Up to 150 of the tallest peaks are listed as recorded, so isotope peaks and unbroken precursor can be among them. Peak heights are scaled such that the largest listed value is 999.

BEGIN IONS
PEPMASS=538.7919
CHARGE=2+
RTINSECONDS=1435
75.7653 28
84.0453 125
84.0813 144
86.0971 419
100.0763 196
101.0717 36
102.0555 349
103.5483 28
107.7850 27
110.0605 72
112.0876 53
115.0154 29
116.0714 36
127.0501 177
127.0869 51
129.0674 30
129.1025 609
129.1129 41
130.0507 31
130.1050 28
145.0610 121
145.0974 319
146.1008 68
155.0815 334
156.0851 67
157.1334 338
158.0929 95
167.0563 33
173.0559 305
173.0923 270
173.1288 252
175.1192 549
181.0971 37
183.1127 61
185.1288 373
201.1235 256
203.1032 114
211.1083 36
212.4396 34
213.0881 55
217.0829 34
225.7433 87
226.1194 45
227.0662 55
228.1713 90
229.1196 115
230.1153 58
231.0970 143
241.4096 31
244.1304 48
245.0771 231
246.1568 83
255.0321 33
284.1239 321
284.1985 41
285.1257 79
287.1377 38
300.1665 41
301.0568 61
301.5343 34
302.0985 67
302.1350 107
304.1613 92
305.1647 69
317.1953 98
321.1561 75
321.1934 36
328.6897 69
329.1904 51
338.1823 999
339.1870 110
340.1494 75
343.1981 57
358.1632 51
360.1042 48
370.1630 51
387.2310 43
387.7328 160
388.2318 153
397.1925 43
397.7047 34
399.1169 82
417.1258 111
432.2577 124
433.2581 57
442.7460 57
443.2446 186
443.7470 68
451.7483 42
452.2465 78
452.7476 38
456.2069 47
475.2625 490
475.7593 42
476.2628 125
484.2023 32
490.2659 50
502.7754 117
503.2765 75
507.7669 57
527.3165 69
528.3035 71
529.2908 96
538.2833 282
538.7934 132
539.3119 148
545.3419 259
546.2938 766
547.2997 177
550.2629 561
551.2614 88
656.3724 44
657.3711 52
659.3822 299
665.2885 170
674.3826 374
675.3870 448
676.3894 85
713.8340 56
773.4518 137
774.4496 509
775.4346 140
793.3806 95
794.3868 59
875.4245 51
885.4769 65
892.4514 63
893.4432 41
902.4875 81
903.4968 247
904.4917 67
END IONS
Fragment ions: 175.1192 y1, 338.1823 y2, 550.2629 y4, 665.2885 y5, 793.3806 y6, 397.1925 y6++, 892.4514 y7, 185.1288 b2, 284.1985 b3, 527.3165 b5, 158.0929 y1-NH3, 321.1561 y2-NH3, 875.4245 y7-NH3, 157.1334 a2, 538.7934 precursor++, 343.1981 int VKD, 456.2069 int KDPD, 84.0813 immonium K-NH3, 86.0971 immonium L/I, 112.0876 immonium R-NH3, 129.1129 immonium R, 339.1870 y2 13C, 551.2614 y4 13C, 794.3868 y6 13C
Candidate: ALVKDPDYR
ID confidence: high, 99%
Molecular formula: C48H77N13O15; Mass error: +2.8 ppm; Matched intensity: 26%; Bond coverage: 6 of 8; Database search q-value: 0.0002; From protein: non-specific serine/threonine protein kinase (pknB, A0ABY6I8Q2); Protein's organism: Streptomyces peucetius; Observed mass: 1075.569 Da
Probable second peptide in the scan: GDEDLASAAAR (2+, m/z 538.26): 173.0559 b2, 246.1568 y2, 302.0985 b3, 317.1953 y3, 388.2318 y4, 417.1258 b4, 475.2625 y5, 659.3822 y7

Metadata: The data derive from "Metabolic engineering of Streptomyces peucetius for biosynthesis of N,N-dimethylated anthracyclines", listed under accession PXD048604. Sample from Streptomyces peucetius subsp. caesius. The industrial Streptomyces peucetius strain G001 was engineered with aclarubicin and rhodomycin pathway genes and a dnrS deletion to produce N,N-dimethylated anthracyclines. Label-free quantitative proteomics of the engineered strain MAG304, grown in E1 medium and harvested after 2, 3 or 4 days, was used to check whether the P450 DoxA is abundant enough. Protease used: trypsin. Instrument used: Q Exactive HF. Fragmentation used: HCD.